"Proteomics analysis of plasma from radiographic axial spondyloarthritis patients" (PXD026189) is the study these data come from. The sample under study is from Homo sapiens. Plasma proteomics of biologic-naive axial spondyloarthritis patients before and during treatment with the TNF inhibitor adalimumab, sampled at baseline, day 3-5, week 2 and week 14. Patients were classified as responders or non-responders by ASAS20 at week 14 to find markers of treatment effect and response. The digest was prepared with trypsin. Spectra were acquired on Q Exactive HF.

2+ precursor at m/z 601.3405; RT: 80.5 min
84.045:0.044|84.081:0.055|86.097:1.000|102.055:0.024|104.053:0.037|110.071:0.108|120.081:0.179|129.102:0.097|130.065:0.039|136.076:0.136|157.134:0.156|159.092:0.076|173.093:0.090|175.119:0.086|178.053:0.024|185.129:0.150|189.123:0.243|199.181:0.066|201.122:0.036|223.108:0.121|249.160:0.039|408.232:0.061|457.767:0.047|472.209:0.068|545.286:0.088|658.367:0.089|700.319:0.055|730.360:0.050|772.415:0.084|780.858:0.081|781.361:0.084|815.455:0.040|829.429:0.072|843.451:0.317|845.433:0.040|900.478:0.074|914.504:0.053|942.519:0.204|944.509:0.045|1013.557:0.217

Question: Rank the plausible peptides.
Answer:
1) IFFHLNAVALG - 0.99

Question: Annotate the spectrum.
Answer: 86.097 [imm L/I], 843.451 [b7], 189.123 [y2], 1013.557 [b9], 942.519 [b8], 120.081 [imm F], 157.134 [int(AL-CO)], 185.129 [int(AL)], 110.071 [imm H], 658.367 [b5], 545.286 [b4], 772.415 [b6], 408.232 [b3], 815.455 [a7]

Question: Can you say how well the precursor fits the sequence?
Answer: The theoretical value, m/z 601.3400, yields a relative error of +0.8 ppm.

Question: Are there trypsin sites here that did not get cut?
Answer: It has none.

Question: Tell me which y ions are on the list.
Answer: y2.

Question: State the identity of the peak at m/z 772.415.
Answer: Assignment for m/z 772.415: b6, i.e. the first 6 residues (IFFHLN), charge 1+.